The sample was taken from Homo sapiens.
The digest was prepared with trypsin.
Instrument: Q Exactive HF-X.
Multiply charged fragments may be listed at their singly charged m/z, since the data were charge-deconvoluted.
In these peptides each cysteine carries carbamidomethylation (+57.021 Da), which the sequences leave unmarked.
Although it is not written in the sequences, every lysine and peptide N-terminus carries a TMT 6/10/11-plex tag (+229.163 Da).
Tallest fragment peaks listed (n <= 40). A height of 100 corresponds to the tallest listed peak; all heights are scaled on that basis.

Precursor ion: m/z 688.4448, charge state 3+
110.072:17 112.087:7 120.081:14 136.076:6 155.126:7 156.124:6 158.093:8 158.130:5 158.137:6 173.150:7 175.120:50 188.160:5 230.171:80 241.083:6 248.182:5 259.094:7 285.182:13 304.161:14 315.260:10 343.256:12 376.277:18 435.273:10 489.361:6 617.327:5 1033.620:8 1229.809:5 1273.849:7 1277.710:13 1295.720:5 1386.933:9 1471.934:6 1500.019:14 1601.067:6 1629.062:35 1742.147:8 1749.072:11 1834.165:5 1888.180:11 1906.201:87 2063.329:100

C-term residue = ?
Arginine, R.

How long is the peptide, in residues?
Number of residues: 11.

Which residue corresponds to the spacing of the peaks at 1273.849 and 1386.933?
The residue mass of leucine or isoleucine (L/I) is 113.084, which matches the gap of 113.084.

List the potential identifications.
EKKVTILELFR
Reliability: very high

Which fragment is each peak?
Imm-R-NH3 112.087, Imm-F 120.081, y1-NH3 158.093, y1 175.120, cleaved tag 230.171, y3 435.273, b5 1273.849, b6 1386.933, b7 1500.019, a8 1601.067, b8 1629.062, b9 1742.147, prec 2063.329

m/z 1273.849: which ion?
The peak at m/z 1273.849 is b5: the first 5 residues (EKKVT), charge 1+.

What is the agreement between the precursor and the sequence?
The m/z calculates to 688.4447, so the error is +0.1 ppm.